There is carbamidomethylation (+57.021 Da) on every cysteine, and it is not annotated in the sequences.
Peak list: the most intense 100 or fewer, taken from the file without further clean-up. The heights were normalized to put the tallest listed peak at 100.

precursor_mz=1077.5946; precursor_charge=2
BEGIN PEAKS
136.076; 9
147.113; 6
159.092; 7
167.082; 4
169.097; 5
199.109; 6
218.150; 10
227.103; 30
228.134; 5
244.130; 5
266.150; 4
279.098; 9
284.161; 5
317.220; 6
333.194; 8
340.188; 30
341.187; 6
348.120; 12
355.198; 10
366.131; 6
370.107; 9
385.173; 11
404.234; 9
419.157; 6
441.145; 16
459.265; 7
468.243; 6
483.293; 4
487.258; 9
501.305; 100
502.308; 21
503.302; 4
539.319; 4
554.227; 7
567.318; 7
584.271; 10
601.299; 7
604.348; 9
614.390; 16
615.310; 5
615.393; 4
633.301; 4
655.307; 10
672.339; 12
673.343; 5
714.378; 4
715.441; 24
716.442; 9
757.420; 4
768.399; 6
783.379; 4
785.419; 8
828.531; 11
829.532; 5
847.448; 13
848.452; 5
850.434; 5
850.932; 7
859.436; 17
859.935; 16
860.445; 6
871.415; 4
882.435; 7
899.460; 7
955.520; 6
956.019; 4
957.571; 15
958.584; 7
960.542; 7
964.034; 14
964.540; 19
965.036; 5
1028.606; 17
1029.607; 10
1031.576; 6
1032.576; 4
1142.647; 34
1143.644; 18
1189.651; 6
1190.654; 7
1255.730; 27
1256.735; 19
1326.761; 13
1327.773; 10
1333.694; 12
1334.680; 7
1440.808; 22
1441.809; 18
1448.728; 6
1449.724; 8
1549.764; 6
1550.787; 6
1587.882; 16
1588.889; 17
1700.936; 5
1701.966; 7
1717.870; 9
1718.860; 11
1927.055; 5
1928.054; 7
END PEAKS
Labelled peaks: 147.113 y1+; 199.109 int. PE-CO; 218.150 y2+; 227.103 int. PE; 228.134 b3+; 266.150 int. PSV-H2O; 284.161 int. PSV; 317.220 y3+; 340.188 int. PEL; 341.187 int. PEL isotope; 355.198 int. PSVA; 483.293 y5-H2O+; 487.258 int. PELF; 501.305 y5+; 502.308 y5+ isotope; 539.319 a6+; 567.318 b6+; 601.299 int. PELFN; 614.390 y6+; 615.393 y6+ isotope; 672.339 int. PELFNA; 673.343 int. PELFNA isotope; 714.378 b7+; 715.441 y7+; 716.442 y7+ isotope; 828.531 y8+; 829.532 y8+ isotope; 882.435 b9-NH3+; 899.460 b9+; 955.520 y18-NH3++; 956.019 y18-NH3++ isotope; 957.571 y9+; 964.034 y18++; 964.540 y18++ isotope; 965.036 y18++ 2nd isotope; 1028.606 y10+; 1029.607 y10+ isotope; 1142.647 y11+; 1143.644 y11+ isotope; 1255.730 y12+; 1256.735 y12+ isotope; 1326.761 y13+; 1327.773 y13+ isotope; 1440.808 y14+; 1441.809 y14+ isotope; 1587.882 y15+; 1588.889 y15+ isotope; 1700.936 y16+; 1927.055 y18+; 1928.054 y18+ isotope
ID: GAVPELFNALNAEITLPSVAK
How sure: 0.99
PTMs: none | Monoisotopic mass: 2153.1732 Da | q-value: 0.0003
Likely interfering peptide: YDSAPATDGSGTALGWTVAWK (2+, m/z 1077.51): 279.098 b2+; 333.194 y2+; 366.131 b3+; 404.234 y3+; 503.302 y4+; 604.348 y5+; 847.448 y7+; 1031.576 y9+; 1333.694 y13+; 1448.728 y14+; 1549.764 y15+; 1717.870 y17+

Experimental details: enzyme=trypsin. Instrument used: Q Exactive. Fragmentation used: HCD.